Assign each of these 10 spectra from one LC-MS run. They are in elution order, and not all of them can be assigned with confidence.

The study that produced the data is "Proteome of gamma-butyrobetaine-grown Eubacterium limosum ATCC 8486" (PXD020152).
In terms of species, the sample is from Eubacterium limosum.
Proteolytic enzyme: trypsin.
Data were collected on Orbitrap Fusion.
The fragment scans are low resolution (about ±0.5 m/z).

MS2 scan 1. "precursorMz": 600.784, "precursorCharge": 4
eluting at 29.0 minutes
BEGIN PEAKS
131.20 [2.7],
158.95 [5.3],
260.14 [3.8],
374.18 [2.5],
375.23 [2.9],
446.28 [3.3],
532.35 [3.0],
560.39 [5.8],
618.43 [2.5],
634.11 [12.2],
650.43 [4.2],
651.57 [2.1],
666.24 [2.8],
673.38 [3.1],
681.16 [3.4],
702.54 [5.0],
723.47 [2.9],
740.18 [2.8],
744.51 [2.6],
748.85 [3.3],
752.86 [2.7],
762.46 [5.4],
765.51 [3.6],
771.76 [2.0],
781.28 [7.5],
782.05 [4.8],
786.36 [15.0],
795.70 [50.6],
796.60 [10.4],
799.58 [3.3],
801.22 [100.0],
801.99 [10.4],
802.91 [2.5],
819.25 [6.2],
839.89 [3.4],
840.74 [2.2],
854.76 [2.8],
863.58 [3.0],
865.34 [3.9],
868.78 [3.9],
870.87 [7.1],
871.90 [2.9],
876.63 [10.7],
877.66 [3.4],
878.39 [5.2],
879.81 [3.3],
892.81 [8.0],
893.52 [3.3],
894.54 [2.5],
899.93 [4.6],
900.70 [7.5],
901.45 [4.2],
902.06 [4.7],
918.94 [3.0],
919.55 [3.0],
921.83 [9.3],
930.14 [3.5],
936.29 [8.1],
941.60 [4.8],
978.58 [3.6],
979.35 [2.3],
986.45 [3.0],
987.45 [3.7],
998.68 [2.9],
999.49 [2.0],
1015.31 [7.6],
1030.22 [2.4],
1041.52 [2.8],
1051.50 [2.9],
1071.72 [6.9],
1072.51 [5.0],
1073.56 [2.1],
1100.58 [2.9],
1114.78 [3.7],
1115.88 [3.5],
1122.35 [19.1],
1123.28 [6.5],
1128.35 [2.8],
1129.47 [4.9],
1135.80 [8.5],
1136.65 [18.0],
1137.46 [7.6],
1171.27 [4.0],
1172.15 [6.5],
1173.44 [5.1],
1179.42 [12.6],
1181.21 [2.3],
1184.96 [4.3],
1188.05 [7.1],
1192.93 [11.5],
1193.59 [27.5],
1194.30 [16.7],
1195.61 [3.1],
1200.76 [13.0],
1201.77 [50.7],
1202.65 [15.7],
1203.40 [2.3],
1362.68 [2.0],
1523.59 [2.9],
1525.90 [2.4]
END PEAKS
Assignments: nothing assigned
Peptide matches: no confident match

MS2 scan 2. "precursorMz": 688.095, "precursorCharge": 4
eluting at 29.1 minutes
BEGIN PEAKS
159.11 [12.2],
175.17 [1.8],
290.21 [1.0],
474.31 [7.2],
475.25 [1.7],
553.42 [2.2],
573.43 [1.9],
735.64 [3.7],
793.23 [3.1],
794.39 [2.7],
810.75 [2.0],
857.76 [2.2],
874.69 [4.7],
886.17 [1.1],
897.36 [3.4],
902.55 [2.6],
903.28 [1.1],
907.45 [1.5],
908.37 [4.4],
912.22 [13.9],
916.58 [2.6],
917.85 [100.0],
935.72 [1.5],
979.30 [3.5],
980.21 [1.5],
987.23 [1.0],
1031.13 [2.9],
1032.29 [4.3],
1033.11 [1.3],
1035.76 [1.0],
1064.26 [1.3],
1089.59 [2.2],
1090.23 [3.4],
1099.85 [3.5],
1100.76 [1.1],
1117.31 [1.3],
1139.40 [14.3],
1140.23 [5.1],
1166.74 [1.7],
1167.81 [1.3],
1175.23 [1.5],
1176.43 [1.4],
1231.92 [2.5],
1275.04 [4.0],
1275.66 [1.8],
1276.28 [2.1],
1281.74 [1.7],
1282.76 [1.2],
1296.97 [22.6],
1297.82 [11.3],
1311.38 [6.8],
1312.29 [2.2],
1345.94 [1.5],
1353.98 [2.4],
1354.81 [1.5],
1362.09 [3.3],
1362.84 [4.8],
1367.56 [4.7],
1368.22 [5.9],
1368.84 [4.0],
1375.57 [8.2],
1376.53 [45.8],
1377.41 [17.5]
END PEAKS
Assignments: nothing assigned
Peptide matches: unassigned

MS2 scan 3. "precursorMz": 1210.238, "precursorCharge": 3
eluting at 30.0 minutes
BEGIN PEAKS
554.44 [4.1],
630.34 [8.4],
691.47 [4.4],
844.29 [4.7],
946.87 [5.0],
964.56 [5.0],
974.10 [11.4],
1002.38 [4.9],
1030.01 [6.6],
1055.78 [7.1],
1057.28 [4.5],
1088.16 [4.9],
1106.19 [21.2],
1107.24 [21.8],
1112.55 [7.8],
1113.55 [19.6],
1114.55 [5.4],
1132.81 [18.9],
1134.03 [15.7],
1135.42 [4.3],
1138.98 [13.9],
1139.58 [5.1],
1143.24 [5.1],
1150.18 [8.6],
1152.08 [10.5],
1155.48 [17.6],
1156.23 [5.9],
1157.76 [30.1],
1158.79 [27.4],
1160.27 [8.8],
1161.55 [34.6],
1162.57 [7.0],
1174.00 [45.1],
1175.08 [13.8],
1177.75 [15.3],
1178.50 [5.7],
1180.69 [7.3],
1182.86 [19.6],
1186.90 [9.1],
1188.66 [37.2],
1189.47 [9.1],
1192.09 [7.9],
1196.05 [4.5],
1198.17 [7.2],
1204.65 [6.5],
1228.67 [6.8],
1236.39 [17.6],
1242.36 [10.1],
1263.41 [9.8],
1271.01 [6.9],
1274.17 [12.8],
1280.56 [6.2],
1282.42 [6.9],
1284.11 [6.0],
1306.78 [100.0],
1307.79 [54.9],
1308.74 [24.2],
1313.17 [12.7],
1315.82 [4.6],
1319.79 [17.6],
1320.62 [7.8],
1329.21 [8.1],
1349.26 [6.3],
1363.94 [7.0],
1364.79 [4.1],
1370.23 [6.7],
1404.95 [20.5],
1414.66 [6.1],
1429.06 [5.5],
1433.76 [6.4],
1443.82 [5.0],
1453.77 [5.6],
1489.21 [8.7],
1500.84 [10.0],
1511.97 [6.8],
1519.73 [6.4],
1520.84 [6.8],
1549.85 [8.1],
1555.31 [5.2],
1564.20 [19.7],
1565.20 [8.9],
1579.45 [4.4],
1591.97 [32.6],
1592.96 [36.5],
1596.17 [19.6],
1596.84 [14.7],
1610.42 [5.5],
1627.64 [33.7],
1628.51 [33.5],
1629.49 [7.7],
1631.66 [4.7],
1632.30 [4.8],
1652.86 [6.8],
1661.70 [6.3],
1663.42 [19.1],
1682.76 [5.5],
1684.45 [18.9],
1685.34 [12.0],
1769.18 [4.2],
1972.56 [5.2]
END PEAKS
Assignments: nothing assigned
Peptide matches: unknown

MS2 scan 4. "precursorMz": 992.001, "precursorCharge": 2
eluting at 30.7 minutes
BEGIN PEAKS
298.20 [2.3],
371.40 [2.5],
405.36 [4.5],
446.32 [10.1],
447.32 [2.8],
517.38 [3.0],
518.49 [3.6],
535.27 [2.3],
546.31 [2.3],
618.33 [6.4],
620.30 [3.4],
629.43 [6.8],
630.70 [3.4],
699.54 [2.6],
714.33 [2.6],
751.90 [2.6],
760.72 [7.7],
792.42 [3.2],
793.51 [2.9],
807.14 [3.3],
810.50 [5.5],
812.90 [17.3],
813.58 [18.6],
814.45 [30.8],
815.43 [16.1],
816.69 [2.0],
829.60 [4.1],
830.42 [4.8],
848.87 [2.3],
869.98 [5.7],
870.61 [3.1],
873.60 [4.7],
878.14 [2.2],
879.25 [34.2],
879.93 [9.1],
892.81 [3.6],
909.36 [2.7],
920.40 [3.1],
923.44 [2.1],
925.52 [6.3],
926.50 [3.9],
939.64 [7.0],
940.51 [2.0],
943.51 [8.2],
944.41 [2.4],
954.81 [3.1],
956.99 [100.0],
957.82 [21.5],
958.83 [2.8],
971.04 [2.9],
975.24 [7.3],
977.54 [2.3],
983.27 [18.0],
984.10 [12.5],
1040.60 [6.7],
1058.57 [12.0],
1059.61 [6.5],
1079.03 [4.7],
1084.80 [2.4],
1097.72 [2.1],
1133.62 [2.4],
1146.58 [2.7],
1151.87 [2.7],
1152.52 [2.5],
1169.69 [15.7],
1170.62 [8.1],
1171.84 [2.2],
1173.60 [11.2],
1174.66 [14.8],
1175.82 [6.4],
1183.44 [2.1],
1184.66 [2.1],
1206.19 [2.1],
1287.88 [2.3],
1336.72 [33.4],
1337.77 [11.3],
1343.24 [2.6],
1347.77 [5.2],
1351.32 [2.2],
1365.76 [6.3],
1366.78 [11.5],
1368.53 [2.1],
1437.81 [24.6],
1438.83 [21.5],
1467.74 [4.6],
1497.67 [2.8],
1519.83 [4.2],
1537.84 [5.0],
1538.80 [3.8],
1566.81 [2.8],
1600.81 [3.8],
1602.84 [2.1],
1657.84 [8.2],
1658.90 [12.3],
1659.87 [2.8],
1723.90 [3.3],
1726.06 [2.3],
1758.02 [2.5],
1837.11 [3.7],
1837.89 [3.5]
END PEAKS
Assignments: nothing assigned
Peptide matches: unassigned

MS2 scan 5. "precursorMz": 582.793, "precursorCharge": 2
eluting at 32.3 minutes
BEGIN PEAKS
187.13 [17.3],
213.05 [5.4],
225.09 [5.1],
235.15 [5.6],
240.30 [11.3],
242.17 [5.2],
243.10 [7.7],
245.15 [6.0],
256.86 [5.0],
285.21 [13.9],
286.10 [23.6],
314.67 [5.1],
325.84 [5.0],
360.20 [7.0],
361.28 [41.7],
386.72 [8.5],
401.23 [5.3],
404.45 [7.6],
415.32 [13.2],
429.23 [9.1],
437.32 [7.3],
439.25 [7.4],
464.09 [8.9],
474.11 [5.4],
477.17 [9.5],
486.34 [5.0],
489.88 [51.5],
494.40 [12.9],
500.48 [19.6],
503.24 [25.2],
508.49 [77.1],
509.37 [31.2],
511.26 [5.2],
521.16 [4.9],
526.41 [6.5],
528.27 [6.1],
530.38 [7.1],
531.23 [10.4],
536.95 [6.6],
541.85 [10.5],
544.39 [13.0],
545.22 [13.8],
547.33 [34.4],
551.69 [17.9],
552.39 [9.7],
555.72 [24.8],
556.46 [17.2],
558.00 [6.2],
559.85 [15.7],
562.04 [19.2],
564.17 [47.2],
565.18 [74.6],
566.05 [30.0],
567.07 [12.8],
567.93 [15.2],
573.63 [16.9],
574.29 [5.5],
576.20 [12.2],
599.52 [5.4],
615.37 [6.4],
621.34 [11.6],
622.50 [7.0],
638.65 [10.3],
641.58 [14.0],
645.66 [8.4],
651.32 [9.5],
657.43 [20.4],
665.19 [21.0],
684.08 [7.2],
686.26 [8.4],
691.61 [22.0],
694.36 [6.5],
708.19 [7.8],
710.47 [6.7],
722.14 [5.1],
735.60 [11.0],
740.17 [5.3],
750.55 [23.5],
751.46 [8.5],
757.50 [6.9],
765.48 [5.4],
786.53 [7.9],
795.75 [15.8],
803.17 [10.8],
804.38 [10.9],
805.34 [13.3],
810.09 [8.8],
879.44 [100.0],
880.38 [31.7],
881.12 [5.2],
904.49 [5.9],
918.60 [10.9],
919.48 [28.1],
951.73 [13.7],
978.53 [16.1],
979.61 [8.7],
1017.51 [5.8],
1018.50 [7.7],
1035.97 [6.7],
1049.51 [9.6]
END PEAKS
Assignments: nothing assigned
Peptide matches: unidentified

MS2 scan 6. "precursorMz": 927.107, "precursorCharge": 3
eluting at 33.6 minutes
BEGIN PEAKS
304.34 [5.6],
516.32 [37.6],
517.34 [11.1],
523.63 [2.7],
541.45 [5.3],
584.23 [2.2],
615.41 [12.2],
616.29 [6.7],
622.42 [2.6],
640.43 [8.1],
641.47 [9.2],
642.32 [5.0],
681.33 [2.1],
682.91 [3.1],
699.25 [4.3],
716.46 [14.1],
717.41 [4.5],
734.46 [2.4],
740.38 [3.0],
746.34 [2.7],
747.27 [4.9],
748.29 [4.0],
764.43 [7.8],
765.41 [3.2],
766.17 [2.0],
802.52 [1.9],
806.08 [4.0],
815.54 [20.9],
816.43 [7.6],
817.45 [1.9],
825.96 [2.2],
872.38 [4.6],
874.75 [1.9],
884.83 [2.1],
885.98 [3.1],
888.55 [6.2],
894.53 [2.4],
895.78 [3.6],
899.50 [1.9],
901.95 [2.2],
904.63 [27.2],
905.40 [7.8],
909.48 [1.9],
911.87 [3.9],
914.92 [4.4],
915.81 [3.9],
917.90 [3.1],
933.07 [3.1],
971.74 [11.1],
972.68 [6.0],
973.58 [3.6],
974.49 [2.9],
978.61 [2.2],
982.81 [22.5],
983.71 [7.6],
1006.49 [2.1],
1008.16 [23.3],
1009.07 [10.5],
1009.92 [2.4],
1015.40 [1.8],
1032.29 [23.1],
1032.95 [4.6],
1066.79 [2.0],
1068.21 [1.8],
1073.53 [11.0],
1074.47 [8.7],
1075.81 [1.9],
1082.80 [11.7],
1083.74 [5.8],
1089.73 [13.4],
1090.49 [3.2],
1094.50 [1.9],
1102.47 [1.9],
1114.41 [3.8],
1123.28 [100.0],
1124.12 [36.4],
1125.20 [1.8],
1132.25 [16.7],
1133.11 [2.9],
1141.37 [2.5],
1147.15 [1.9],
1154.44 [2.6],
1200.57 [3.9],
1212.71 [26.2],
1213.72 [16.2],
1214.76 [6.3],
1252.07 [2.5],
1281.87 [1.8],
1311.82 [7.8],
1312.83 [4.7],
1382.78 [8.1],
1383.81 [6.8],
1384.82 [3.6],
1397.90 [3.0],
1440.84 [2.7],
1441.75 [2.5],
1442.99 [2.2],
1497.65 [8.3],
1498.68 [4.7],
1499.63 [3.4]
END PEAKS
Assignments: nothing assigned
Peptide matches: unassigned

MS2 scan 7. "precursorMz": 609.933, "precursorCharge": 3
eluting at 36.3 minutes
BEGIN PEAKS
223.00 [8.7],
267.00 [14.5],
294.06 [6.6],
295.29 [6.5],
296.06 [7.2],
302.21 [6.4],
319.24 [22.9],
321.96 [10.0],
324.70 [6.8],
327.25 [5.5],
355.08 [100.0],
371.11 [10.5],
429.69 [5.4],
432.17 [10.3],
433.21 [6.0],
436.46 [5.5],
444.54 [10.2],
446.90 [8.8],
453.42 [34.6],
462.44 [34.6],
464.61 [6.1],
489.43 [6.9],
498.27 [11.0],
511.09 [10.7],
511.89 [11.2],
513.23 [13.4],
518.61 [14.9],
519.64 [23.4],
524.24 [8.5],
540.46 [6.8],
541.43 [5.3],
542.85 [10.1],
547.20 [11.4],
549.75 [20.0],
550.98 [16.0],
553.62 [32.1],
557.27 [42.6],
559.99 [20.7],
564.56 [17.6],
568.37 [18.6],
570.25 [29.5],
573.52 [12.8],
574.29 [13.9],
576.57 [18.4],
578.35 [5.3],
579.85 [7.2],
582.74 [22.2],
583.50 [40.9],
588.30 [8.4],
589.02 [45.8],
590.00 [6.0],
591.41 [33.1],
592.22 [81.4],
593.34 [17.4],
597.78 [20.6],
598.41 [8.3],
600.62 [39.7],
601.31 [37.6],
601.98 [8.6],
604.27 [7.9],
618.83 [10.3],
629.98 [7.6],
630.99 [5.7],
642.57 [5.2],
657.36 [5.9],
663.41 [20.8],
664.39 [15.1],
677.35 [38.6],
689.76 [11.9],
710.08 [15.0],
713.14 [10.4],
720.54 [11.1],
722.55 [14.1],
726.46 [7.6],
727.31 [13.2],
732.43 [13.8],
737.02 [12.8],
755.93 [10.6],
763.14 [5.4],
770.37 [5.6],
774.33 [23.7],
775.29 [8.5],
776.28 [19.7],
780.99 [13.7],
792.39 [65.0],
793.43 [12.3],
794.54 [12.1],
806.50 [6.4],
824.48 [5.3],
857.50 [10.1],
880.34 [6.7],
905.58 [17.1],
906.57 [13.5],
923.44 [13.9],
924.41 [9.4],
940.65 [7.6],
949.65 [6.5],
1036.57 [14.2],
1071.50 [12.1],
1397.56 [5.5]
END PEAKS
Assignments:
- y(3) +DGK, 319.24
- y(4) +I, 432.17
- y(5) +C[+57.0215], 592.22
- y(6) +A, 663.41
- y(8) +ME, 923.44
- y(8)(2+), 462.44
- y(10)(2+) +DI, 576.57
- b(5), 578.35
- b(6) +V, 677.35
- b(8)(2+) +DI, 453.42
- b(10)(2+) +ME, 583.50
- b(11)(2+) +A, 618.83
- y(3)-NH3, 302.21
- y(5)-H2O or b(10)-H2O(2+), 574.29
- y(7) or b(7), 792.39
- y(9) or b(9), 1036.57
- y(5) iso1, 593.34
- y(8) iso1, 924.41
Peptide matches:
* M[+15.9949]DSDLVDIMEAC[+57.0215]IDGK (prob. 99%)
Share of listed intensity explained: 28% | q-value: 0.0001 | Order not fixed by the main ion series: M1-L5, D7-I8, M9-E10, D14-K16

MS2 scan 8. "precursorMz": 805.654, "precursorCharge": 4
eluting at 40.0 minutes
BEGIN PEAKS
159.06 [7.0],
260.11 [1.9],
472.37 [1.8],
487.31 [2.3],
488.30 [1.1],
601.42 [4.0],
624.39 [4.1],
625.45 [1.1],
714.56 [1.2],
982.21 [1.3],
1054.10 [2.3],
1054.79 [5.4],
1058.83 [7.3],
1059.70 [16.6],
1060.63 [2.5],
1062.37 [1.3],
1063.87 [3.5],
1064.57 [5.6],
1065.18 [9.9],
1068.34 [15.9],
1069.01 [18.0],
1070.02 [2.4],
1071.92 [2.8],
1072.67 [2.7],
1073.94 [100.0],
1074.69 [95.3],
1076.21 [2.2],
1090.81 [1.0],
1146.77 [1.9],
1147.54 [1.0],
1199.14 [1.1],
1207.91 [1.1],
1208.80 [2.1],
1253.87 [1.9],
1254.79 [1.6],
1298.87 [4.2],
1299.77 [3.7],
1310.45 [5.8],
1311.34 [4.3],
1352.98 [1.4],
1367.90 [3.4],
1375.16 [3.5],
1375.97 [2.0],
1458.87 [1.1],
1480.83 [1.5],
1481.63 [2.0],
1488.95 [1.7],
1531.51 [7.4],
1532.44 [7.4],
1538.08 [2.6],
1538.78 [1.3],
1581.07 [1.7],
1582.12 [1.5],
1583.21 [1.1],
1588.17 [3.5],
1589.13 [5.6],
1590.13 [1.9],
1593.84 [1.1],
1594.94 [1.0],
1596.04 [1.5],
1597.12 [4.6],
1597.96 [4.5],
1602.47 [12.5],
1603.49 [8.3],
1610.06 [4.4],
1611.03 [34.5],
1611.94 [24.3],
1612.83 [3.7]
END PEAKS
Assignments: nothing assigned
Peptide matches: unknown

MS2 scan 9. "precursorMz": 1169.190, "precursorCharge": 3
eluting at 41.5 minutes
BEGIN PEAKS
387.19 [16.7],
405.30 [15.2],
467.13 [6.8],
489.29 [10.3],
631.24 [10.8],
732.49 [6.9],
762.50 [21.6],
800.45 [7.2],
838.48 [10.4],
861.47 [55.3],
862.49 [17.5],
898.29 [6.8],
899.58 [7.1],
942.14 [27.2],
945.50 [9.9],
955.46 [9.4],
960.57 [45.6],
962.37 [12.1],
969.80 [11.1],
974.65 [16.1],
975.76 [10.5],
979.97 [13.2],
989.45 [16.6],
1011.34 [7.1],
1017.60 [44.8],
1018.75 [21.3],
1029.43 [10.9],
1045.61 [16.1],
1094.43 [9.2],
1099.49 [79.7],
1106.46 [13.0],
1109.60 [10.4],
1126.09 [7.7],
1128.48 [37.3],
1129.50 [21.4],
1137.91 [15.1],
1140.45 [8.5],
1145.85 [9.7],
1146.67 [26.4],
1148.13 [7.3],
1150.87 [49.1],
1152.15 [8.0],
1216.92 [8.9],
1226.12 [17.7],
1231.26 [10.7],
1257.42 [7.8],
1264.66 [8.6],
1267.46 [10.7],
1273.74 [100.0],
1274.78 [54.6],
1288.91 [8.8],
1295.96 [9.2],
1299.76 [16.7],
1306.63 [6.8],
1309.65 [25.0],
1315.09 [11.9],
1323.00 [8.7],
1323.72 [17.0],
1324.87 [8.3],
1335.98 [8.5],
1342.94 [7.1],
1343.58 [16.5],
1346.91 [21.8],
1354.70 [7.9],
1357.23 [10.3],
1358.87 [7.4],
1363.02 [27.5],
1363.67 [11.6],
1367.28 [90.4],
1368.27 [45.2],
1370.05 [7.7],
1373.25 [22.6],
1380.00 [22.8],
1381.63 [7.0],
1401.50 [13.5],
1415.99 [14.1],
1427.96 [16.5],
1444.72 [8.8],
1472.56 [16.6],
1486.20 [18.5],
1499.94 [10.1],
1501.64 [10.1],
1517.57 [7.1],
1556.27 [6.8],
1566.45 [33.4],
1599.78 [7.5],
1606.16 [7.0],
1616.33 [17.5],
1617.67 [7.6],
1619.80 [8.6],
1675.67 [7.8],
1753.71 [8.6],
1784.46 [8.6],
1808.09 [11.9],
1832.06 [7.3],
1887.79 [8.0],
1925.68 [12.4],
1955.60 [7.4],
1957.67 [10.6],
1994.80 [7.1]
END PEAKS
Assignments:
- y(3) +EEK, 405.30
- y(6) +EDL, 762.50
- y(8) +LV, 974.65
- y(9) +A, 1045.61
- y(15)(2+), 838.48
- y(17)(2+) +DV, 945.50
- y(19)(2+) +GS, 1017.60
- y(23)(2+), 1273.74
- y(25)(2+) +LV, 1380.00
- b(9), 960.57
- b(11) +SV, 1146.67
- b(12) +Y, 1309.65
- b(23)(2+), 1231.26
- y(23)-H2O(2+), 1264.66
- b(15)-NH3, 1599.78
- b(26)-H2O(2+), 1363.67
- y(7) or b(8), 861.47
- y(24)(2+) or b(25)(2+), 1323.00
- y(8) iso1, 975.76
Peptide matches:
* MVDADSELVSVYYGSDVAEDDAEALVEDLEEK (prob. 90%)
Share of listed intensity explained: 27% | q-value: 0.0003 | Order not fixed by the main ion series: M1-E7, L8-V9, S10-V11, G14-S15, D16-V17, A18-E23, L25-V26, E27-L29, E30-K32

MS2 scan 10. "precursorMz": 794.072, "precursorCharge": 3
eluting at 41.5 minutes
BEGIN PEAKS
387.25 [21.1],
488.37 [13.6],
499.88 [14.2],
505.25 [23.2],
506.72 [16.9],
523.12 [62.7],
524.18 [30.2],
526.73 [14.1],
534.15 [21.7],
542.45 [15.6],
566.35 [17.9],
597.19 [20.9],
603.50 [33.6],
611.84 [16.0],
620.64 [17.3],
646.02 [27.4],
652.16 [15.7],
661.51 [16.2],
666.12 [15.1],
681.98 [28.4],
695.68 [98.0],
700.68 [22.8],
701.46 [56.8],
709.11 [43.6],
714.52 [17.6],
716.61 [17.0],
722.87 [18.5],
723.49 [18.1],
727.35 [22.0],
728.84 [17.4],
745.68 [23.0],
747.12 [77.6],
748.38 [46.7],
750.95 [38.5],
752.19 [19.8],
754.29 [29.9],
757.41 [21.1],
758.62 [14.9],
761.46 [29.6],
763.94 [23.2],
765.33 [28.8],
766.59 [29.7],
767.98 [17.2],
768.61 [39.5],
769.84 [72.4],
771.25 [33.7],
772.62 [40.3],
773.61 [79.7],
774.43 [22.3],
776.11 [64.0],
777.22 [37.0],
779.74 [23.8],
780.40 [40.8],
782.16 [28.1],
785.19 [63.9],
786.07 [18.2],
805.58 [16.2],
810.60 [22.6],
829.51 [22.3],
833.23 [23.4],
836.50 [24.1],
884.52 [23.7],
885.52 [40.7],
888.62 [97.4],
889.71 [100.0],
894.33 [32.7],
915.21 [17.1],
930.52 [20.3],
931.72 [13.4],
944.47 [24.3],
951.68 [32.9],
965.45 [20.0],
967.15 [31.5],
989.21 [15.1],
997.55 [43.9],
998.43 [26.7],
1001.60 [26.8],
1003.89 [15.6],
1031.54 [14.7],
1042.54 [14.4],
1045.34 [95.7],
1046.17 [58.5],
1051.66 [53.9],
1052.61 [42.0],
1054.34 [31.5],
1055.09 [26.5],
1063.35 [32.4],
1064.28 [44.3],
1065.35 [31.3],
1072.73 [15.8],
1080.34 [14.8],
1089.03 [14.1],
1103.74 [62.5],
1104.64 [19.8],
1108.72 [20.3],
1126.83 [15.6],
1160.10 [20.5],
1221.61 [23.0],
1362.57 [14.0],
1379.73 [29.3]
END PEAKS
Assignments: nothing assigned
Peptide matches: no peptide assigned